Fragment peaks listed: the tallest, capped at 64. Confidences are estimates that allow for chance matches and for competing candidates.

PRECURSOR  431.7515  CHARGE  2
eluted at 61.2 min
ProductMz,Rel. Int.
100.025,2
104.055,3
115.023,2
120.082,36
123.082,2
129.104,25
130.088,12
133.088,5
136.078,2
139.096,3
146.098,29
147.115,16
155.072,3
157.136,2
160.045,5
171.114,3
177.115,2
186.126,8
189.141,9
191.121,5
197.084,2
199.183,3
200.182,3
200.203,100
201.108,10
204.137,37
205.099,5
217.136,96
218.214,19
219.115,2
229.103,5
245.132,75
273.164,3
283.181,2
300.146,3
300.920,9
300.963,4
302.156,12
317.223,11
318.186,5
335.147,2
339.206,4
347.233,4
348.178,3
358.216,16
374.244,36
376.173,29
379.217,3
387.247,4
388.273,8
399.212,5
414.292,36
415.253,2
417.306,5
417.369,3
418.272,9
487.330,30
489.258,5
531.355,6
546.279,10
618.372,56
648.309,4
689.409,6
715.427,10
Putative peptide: [+26.0157]-FAMIGLGK
Est. probability: 85%
PTMs: an acetaldehyde adduct on the N-terminus
Theoretical neutral mass: 861.4782 Da
Share of listed intensity explained: 61%
Protein match: Decarboxylating 6-phosphogluconate dehydrogenase (gnd, A0AB35G114)
Protein positions: 3-10
Taxon: Leuconostoc gelidum
Peak assignments: immonium M (104.06) | immonium F (120.08) | y1-H2O (129.10) | y1-NH3 (130.09) | a1 (146.10) | y1 (147.12) | internal IG (171.11) | y2-H2O (186.13) | y2 (204.14) | a2 (217.14) | b2 (245.13) | internal MIG (302.16) | y3 (317.22) | a3 (348.18) | y4 (374.24) | b3 (376.17) | y5 (487.33) | b4 (489.26) | b5 (546.28) | y6 (618.37) | y7 (689.41)

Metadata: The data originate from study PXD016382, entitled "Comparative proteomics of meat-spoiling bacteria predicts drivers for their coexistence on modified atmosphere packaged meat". Recorded for this sample: material: bacterial cells; medium: meat simulation medium; time: exponential growth phase. Proteolysis was carried out with trypsin. The measurements used Q Exactive HF-X as the mass spectrometer and HCD for fragmentation.